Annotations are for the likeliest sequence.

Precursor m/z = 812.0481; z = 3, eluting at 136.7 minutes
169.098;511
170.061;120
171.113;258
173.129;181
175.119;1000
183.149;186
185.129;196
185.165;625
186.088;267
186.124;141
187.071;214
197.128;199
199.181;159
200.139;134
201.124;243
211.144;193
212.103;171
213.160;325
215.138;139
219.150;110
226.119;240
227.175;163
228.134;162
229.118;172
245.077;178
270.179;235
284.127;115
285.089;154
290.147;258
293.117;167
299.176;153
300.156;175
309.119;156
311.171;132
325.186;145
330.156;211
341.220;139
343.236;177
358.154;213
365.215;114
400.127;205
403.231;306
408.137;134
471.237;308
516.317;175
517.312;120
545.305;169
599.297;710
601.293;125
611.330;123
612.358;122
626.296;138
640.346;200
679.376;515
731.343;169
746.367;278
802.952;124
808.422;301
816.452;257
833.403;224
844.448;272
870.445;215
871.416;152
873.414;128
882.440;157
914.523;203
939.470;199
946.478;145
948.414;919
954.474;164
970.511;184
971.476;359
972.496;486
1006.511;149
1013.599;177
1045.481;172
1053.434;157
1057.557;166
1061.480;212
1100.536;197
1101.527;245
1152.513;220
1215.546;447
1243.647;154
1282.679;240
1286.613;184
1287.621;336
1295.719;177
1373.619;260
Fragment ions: y1+ at 175.119, y2+ at 290.147, y3+ at 403.231, y4+ at 516.317, y5+ at 679.376, y6+ at 808.422, y7+ at 971.476, y8+ at 1100.536, y9+ at 1215.546, y10+ at 1286.613, y11+ at 1373.619, b2+ at 358.154, b3+ at 471.237, b4+ at 599.297, b4++ at 300.156, b5+ at 746.367, b6+ at 833.403, b7+ at 948.414, y7-NH3+ at 954.474, b10-H2O++ at 601.293, a2+ at 330.156
Proposed peptide: [+57.0215]-HYLQFSDLSADEYEYLLDR
Estimated probability: 45%
Other possibilities: H[+57.0215]YLQFSDLSADEYEYLLDR 25%
The site of the modification is ambiguous.

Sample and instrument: Taxon: Cupriavidus metallidurans CH34. Recorded for this sample: medium: Tris-buffered mineral salt medium with sodium gluconate. Proteins were cut into peptides with trypsin. Peptides were fragmented with HCD and the spectra were recorded on Orbitrap Exploris 480.